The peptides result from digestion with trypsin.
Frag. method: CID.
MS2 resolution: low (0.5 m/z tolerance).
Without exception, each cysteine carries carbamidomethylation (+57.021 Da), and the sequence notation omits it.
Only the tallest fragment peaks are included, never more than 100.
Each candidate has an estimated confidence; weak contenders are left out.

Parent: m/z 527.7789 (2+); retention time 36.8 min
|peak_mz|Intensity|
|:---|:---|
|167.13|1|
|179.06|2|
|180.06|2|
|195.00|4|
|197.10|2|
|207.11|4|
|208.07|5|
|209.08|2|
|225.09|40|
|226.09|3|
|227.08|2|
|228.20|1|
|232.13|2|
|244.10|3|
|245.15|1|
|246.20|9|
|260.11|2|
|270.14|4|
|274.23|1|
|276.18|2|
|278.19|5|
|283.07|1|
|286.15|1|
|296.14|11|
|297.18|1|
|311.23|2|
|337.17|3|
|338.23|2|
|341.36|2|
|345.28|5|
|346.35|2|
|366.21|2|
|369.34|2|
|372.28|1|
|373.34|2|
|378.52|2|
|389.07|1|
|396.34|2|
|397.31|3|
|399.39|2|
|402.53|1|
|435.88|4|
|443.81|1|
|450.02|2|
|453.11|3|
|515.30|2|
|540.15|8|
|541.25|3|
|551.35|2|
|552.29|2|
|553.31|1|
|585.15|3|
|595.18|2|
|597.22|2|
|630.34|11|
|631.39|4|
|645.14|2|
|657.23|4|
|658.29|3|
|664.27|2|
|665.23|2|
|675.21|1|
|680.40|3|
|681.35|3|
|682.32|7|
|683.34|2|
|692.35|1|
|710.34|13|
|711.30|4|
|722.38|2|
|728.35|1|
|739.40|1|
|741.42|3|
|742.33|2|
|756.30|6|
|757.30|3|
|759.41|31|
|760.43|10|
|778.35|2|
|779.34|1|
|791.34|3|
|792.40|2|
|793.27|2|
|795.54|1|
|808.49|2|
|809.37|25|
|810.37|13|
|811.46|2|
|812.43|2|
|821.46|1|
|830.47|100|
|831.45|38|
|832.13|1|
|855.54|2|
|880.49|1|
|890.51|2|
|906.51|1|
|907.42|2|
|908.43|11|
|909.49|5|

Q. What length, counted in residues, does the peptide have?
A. 10 residues in total.

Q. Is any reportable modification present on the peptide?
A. The answer is no.

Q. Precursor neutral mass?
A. Using (m/z − 1.00728) × 2, the mass is 1053.543 Da.

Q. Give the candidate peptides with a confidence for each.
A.
1. SHAEDGIVVK - 99%

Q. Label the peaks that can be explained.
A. 197.10 [a2]; 207.11 [b2-H2O]; 225.09 [b2]; 246.20 [y2]; 278.19 [b3-H2O]; 296.14 [b3]; 345.28 [y3]; 515.30 [y5]; 540.15 [b5]; 541.25 [b5 iso1]; 630.34 [y6]; 631.39 [y6 iso1]; 682.32 [a7]; 710.34 [b7]; 711.30 [b7 iso1]; 741.42 [y7-H2O]; 742.33 [y7-H2O iso1]; 759.41 [y7]; 760.43 [y7 iso1]; 791.34 [b8-H2O]; 809.37 [b8]; 810.37 [b8 iso1]; 812.43 [y8-H2O]; 830.47 [y8]; 831.45 [y8 iso1]; 908.43 [b9]; 909.49 [b9 iso1]

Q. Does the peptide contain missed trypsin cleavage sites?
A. It has none.

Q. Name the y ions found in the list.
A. y2, y3, y5, y6, y7 and y8.